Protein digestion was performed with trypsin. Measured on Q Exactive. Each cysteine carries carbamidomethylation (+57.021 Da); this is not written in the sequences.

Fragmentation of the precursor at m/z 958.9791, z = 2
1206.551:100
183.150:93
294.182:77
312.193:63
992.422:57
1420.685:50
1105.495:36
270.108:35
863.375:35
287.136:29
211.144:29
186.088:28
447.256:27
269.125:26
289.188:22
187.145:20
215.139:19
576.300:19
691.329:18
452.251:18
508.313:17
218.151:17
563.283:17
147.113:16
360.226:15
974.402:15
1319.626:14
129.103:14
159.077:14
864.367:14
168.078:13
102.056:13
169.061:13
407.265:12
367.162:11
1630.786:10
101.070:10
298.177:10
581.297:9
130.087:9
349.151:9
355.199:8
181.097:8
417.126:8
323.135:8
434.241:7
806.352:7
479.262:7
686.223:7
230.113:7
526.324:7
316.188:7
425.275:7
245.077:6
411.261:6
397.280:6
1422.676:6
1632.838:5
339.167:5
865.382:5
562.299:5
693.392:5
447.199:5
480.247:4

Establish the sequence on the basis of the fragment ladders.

The precursor ion at m/z 958.9791 carries charge 2+, so its neutral mass is 1915.944 Da.

The y ladder begins at 19.018 (water plus a proton) and is read from the C-terminus:
y1 147.113: +128.095 = K
y2 218.151: +71.038 = A
y3 289.188: +71.037 = A
y4 360.226: +71.038 = A
y5 447.256: +87.030 = S
y6 576.300: +129.044 = E
y7 691.329: +115.029 = D
y8 806.352: +115.023 = D
y9 863.375: +57.023 = G
y10 992.422: +129.047 = E
y11 1105.495: +113.073 = L/I
y12 1206.551: +101.056 = T
y13 1319.626: +113.075 = L/I
y14 1420.685: +101.059 = T
Between the last y ion and the whole peptide (MH+): 496.27 = unidentified residues

The b-ion series, read from the N-terminus, with a start of 1.007 (one proton):
b2 186.088: +185.081 = a gap (could be A + N, or G + Q, in either order)
b3 287.136: +101.048 = T

From b 287.136, y 1420.685 and the neutral mass: 210.14 = a gap (could be L/I + P, in either order)

Result: [185.081]T[210.14]TLTLEGDDESAAAK, incomplete where a mass is shown. Each L may be isoleucine.

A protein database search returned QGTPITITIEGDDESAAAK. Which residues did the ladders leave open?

185.081 = QG (calculated 185.080)
210.14 = PI (calculated 210.137)
The whole peptide comes to 1915.937 Da, against 1915.944 measured.

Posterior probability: 99%
Fragment matches: {"a1": 101.070, "imm E": 102.056, "y1-H2O": 129.103, "y1-NH3": 130.087, "y1": 147.113, "int GT": 159.077, "b2-H2O": 168.078, "b2-NH3": 169.061, "int PI-CO": 183.150, "b2": 186.088, "int IT-CO": 187.145, "int PI": 211.144, "int IT": 215.139, "y2": 218.151, "int SAA": 230.113, "int DE": 245.077, "b3-H2O": 269.125, "b3-NH3": 270.108, "b3": 287.136, "y3": 289.188, "int TPI-H2O": 294.182, "int TIT-H2O": 298.177, "int TPI": 312.193, "int TIT": 316.188, "y4": 360.226, "b4-NH3": 367.162, "int EGDD": 417.126, "int PITI": 425.275, "y5": 447.256, "b5-H2O": 479.262, "b5-NH3": 480.247, "int PITIT": 526.324, "y6": 576.300, "b6-NH3": 581.297, "y7": 691.329, "b7-H2O": 693.392, "y8": 806.352, "y9": 863.375, "y10-H2O": 974.402, "y10": 992.422, "y11": 1105.495, "y12": 1206.551, "y13": 1319.626, "y14": 1420.685}